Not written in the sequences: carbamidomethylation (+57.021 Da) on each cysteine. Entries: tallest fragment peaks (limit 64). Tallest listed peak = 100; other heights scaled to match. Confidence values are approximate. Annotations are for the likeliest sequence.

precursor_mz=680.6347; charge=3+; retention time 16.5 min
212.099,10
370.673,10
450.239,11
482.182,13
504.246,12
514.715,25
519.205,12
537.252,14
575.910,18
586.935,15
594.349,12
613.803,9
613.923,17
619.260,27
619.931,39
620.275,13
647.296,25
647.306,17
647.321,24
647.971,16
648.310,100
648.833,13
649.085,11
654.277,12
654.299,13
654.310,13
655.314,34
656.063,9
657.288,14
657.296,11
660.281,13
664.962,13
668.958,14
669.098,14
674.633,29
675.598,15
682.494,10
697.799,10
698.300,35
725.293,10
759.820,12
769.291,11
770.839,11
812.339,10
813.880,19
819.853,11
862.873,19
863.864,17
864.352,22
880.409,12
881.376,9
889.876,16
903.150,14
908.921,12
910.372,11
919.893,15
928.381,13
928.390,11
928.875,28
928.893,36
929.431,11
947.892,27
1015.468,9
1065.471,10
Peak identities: 647.296: y6; 812.339: y15++; 862.873: y16++ +T; 928.390: y17++ +M; 504.246: b5; 613.803: b12++; 889.876: b17++; 929.431: y9-H3PO4; 619.260: y11-H2O++; 759.820: y14-H2O++; 813.880: y16-H3PO4++; 648.310: b13-H3PO4++; 881.376: b17-NH3++; 647.971: precursor-H3PO4+++; 674.633: precursor-H2O+++
Top candidate: ALMTSHGSVEGRS[+79.9663]PSSNDK 90%
PTMs: phosphorylation on S13 | Molecular formula: C78H131N26O34PS | Calculated monoisotopic mass: 2038.8779 Da | Error: +2.1 ppm | Intensity explained: 30% | Bond coverage: 7 of 18 | From protein: Protein ECT2 (ECT2, Q9H8V3) | Location: 854-872 | Species: Homo sapiens | Neutral mass: 2038.882 Da | Stretches of unproven order: A1-L2, H6-R12, P14-N17, D18-K19

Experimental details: Species of origin: Homo sapiens. Sample details: strain: HEK293T; material: cell lysate; extract: TiO2 phosphopeptide enrichment. Digestion protease: trypsin.